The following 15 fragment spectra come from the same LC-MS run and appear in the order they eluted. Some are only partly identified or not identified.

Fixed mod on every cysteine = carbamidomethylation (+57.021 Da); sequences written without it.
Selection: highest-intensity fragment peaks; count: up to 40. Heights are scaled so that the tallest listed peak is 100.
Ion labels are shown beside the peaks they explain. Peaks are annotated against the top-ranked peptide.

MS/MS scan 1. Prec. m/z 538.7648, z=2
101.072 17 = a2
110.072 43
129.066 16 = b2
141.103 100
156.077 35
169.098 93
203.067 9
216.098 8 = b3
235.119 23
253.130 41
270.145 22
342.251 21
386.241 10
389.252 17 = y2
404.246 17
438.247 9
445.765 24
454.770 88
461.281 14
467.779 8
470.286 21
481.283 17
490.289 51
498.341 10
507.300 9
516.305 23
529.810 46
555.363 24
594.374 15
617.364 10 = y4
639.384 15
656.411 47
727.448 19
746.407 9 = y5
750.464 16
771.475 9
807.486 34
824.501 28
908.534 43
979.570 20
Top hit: GASDEDLK[GG]K [40%]; alternatively GASDEDIK[GG]K [40%]; alternatively GASDEDLKK[GG] [10%]

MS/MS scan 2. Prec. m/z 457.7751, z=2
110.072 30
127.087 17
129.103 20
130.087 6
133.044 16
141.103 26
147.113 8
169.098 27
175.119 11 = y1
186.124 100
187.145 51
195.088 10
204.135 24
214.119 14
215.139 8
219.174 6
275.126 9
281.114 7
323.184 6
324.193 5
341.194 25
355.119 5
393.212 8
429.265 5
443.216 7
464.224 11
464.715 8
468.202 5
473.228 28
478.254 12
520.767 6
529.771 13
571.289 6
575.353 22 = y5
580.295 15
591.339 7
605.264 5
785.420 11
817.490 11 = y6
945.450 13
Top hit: PK[GG]TISVR [90%]
Likely co-fragmented peptide: NVTLCGHLHHGK, charge 3, m/z 458.23; its peaks: y1 at 147.113; y2 at 204.135; b2 at 214.119; y3 at 341.194; y4 at 478.254; y5 at 591.339; y7 at 785.420; y8 at 945.450

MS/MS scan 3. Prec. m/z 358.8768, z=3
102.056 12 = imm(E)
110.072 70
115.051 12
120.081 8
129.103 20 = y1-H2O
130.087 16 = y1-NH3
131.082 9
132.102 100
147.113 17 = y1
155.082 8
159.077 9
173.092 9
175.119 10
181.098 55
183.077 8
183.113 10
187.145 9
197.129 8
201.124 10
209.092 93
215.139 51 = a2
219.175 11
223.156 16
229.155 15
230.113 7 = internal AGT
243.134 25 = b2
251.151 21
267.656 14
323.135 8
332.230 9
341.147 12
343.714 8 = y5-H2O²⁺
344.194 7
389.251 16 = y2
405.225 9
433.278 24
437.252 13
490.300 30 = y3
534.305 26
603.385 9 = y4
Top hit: LEAGTLTK[GG]K [99%]

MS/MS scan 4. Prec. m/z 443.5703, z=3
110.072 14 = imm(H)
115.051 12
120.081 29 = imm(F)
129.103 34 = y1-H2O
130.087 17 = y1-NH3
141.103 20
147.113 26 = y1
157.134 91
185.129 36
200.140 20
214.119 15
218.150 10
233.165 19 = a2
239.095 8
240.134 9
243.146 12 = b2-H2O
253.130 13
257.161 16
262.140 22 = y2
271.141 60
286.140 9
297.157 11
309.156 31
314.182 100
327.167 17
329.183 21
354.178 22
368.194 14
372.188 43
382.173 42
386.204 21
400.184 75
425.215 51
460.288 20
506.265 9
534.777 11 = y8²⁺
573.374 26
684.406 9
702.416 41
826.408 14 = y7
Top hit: IFK[GG]ANHLEDK [90%]

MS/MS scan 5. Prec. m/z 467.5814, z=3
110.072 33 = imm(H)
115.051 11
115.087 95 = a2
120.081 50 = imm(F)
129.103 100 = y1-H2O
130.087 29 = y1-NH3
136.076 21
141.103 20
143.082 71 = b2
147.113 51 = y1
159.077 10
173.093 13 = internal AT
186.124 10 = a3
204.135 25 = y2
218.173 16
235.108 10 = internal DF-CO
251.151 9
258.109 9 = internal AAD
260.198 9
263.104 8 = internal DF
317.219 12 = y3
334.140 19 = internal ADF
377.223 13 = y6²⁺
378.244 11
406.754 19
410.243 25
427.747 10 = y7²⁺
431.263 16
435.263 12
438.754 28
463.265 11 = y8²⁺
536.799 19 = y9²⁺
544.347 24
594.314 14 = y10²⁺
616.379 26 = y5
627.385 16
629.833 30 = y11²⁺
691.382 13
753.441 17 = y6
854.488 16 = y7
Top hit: AAADFATHGK[GG]LGK [99%]

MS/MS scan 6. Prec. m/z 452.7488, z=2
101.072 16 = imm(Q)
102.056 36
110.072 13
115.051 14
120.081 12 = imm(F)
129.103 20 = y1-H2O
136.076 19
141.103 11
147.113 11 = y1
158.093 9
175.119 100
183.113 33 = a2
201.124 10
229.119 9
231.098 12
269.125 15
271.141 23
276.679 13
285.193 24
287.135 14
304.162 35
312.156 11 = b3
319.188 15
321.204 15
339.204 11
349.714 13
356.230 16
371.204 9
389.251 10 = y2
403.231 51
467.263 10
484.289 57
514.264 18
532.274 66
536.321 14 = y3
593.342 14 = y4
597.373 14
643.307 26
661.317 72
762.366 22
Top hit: [Gln->pyro-Glu]-QVTGFK[GG]K [90%]

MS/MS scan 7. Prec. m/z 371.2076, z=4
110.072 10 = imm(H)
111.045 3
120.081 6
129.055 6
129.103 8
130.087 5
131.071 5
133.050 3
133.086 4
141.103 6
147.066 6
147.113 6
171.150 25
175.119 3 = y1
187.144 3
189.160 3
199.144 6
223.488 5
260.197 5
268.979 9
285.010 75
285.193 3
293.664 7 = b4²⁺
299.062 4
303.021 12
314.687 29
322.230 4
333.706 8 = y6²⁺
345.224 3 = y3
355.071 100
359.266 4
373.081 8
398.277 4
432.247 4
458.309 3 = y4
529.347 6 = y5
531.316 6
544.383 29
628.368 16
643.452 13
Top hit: EK[GG]TLTEHALLGR [90%]

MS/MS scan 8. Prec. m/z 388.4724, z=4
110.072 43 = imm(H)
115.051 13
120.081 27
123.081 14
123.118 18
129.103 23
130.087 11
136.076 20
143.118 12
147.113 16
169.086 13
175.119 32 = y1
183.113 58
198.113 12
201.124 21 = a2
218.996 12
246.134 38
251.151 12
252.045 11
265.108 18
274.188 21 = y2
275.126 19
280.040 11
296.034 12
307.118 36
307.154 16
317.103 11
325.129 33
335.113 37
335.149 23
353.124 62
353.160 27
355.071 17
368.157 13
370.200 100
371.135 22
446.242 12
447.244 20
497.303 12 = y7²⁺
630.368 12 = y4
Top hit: EVVTEHLINK[GG]VR [90%]

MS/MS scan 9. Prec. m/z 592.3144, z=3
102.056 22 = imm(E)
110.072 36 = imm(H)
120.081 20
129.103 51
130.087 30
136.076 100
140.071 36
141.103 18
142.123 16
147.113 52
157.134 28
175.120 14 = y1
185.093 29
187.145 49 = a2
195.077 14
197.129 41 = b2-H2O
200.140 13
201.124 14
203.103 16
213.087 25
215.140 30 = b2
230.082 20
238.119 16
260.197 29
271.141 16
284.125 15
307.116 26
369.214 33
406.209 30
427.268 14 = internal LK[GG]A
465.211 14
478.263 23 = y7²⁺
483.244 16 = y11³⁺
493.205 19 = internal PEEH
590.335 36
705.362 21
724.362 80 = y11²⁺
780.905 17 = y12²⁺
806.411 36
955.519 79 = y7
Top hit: LTLPEEHPCLK[GG]APR [90%]

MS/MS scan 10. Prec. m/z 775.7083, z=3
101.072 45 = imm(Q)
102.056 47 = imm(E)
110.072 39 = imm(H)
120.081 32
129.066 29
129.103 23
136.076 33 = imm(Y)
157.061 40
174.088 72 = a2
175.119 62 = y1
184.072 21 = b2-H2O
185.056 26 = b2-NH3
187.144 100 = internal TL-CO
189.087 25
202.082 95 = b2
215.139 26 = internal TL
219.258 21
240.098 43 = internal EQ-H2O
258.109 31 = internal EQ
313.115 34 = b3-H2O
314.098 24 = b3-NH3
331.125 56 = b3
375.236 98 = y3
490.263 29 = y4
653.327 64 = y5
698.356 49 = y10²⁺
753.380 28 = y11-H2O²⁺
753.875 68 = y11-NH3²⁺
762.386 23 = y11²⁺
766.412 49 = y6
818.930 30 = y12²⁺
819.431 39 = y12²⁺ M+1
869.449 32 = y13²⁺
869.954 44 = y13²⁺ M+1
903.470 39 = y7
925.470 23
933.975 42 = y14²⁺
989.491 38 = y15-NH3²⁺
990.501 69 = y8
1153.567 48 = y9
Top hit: NSEQETLQK[GG]YSHLYDLSR [99%]

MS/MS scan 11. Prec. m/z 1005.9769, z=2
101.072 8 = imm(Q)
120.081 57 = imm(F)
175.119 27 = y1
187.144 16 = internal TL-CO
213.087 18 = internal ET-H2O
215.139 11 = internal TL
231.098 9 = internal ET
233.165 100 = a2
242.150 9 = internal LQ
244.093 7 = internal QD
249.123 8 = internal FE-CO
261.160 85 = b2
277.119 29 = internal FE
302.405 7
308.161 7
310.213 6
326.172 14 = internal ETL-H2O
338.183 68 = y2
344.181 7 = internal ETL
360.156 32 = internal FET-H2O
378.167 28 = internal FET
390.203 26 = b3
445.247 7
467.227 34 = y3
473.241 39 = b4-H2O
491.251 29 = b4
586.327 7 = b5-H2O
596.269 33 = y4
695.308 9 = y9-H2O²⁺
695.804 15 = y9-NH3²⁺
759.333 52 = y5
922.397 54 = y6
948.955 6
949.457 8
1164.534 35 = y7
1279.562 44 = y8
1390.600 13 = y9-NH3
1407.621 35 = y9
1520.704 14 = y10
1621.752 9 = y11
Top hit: IFETLQDK[GG]YYEEYR [99%]

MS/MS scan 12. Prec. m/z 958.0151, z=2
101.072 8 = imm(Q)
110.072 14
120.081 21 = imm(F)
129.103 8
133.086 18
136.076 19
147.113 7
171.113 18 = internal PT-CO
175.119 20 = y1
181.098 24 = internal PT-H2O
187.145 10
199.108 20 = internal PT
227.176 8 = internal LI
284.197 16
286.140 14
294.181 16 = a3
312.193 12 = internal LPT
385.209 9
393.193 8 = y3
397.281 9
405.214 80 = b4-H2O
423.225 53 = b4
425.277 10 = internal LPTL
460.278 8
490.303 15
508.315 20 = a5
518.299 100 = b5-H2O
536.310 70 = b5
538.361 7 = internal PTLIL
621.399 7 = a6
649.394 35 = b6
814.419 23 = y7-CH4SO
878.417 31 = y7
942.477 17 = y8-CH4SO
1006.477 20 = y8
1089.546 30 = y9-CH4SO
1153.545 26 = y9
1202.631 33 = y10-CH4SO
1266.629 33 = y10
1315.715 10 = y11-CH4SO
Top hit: [Gln->pyro-Glu]-QLPTLILFQGGK[GG]EAM[Oxidation]R [99%]

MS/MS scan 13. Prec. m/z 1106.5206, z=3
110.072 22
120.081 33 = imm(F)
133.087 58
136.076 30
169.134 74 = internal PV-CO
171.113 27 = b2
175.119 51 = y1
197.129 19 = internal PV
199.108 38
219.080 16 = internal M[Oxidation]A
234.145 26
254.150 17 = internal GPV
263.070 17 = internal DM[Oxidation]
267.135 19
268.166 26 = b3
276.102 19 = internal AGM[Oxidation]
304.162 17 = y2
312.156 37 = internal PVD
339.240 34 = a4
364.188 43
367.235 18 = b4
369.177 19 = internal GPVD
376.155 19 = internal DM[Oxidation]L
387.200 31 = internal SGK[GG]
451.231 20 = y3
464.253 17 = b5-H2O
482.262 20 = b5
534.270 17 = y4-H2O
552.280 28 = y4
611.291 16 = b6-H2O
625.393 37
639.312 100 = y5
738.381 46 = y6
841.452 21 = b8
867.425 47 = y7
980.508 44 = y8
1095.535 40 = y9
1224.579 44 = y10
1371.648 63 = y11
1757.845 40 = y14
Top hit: LGPVDM[Oxidation]LVNCAGM[Oxidation]AVSGK[GG]FEDLEVSTFER [99%]

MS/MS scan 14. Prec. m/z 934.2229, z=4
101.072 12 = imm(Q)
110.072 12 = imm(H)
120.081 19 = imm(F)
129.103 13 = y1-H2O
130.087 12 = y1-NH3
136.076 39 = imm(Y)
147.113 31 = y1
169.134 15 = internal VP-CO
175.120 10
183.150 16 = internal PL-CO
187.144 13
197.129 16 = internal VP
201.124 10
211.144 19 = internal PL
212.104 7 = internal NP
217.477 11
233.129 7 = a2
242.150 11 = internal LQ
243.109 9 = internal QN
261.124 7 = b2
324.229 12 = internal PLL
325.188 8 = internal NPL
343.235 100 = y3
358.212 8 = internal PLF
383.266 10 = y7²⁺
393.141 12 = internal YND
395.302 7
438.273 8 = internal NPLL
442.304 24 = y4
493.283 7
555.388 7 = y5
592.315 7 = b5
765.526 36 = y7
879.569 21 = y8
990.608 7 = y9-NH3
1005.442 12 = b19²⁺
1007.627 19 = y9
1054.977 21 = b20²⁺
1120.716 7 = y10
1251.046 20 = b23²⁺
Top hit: YPLFASGSDDGSVIVCHGM[Oxidation]VYNDLLQNPLLVPVK [90%]

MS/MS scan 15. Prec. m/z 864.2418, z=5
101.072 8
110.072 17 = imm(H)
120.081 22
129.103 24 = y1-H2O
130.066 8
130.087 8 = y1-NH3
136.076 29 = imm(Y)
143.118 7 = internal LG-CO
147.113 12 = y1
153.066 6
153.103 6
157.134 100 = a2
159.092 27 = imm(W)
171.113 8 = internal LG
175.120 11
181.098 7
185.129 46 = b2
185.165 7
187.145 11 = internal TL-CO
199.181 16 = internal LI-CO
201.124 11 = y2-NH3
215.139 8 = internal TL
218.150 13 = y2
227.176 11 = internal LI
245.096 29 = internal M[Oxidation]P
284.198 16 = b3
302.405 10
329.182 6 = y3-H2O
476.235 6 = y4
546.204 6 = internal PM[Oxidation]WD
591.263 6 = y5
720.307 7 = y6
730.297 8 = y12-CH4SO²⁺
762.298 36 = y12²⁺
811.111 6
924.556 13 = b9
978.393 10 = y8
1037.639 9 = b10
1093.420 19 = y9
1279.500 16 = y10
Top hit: AIVDGNLKLILGLIWTLILHYSISM[Oxidation]PM[Oxidation]WDEEEDEEAK [90%]

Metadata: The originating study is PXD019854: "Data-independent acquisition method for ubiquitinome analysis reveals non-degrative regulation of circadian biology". The specimen is from Homo sapiens. The study develops a data-independent acquisition workflow for antibody-enriched diGly (ubiquitin remnant) peptides and applies it to TNF signaling and the circadian ubiquitinome in human cell lines. The sample: strain: U2OS; material: cells; treatment: MG132 (proteasome inhibitor); dose: 10 µM; time: 4 h; medium: DMEM with 10% fetal bovine serum; extract: diGly (K-ε-GG) antibody enrichment; fraction: pool P2. Enzymatic digestion was performed using trypsin. How were the spectra acquired? On Q Exactive, using HCD.